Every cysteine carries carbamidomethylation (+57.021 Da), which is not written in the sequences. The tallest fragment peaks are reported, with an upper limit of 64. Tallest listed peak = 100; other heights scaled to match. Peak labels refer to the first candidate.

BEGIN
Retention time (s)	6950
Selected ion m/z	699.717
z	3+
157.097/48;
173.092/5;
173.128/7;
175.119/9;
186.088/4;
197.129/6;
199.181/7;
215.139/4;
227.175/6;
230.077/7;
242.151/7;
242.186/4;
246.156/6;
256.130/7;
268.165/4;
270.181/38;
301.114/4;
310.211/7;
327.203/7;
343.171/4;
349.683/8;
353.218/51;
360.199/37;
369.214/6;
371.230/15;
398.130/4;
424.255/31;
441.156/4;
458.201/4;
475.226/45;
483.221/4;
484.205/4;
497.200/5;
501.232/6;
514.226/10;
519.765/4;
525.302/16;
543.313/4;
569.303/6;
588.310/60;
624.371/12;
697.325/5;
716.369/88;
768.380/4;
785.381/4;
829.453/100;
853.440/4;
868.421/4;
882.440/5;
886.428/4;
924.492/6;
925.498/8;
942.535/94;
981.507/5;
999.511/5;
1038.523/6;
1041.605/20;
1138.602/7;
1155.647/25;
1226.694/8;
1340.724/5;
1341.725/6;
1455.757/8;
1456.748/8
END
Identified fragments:
- y1, 175.119
- y2, 246.156
- y3, 360.199
- y4, 475.226
- y5, 588.310
- y6, 716.369
- y7, 829.453
- y8, 942.535
- y9, 1041.605
- y10, 1155.647
- y11, 1226.694
- y12, 1340.724
- y13, 1455.757
- b1, 157.097
- b2, 270.181
- b3, 371.230
- b5, 543.313
- y3-NH3, 343.171
- y4-NH3, 458.201
- y6-H2O 2+, 349.683
- b3-H2O, 353.218
- b4-H2O, 424.255
- b5-H2O, 525.302
- b6-H2O, 624.371
- b8-H2O, 853.440
- b10-H2O, 1038.523
- a2, 242.186
- TA internal, 173.092
- NA internal, 186.088
- LT-H2O internal, 197.129
- LL-CO internal, 199.181
- LT internal, 215.139
- LL internal, 227.175
- DN internal, 230.077
- LQ internal, 242.151
- DNA internal, 301.114
- NVL internal, 327.203
- y12 M+1, 1341.725
- y13 M+1, 1456.748
Sequences that fit:
1) [Carbamyl]-ILTATVDNANVLLQIDNAR (99%)
PTMs: carbamylation on the N-terminus | Chemical formula: C89H153N27O31 | Theoretical neutral mass: 2096.1226 Da | Cleavages seen: 17 of 18 | Source protein: Keratin, type I cytoskeletal 14 (KRT14, P02533) | Location: 176-194 | Precursor neutral mass: 2096.129 Da | Order not shown by the fragments: A4-T5

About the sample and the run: Species of origin: Homo sapiens. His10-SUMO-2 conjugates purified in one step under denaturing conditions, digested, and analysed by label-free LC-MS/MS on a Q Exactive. Protein digestion was performed with trypsin. Fragmented using HCD.